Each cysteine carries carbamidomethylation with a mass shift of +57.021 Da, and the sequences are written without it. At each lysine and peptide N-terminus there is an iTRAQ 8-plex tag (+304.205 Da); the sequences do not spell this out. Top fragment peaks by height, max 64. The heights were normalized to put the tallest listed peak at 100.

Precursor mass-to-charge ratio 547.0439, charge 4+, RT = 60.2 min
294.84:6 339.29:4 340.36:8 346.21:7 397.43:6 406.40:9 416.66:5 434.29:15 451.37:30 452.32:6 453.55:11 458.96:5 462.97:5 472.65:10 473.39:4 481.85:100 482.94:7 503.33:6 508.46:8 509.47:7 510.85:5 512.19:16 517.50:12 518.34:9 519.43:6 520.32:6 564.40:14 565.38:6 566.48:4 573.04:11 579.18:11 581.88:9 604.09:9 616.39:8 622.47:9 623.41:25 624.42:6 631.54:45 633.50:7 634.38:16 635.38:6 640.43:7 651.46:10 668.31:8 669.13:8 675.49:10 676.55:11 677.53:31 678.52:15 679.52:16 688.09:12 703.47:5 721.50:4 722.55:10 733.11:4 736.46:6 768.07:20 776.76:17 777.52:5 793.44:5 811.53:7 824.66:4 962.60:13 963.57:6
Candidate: ETVSE[-18.0106]ESNVLCLSK
Confidence: doubtful
Lower-ranked matches: ETVSEES[-18.0106]NVLCLSK, doubtful; ETVSEE[-18.0106]SNVLCLSK, doubtful; ETVS[-18.0106]EESNVLCLSK, doubtful
The peaks do not settle the modification site.
Observed mass: 2184.146 Da
Assigned peaks (best match): {"y1": 451.37, "y3": 651.46, "y4": 811.53, "y9(2+)": 677.53, "y10(2+)": 733.11, "y11(2+)": 776.76, "b1": 434.29, "b3": 634.38, "b4": 721.50, "b8(2+)": 581.88, "b9(2+)": 631.54, "b10(2+)": 688.09, "y2-H2O": 520.32, "y3-H2O": 633.50, "y4-H2O": 793.44, "b3-H2O": 616.39, "b4-H2O": 703.47, "b8-H2O(2+)": 573.04, "b9-H2O(2+)": 622.47, "y4(2+) or a1": 406.40, "y1+i": 452.32, "b3+i": 635.38}

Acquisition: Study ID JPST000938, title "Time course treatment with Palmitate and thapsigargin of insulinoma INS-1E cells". The sample originates from Rattus rattus. The sample: material: INS-1E insulinoma cells; strain: INS-1E. Digestion: trypsin. Instrument: LTQ Orbitrap Velos, CID. Fragments were measured at unit resolution, so match them within 0.5 m/z.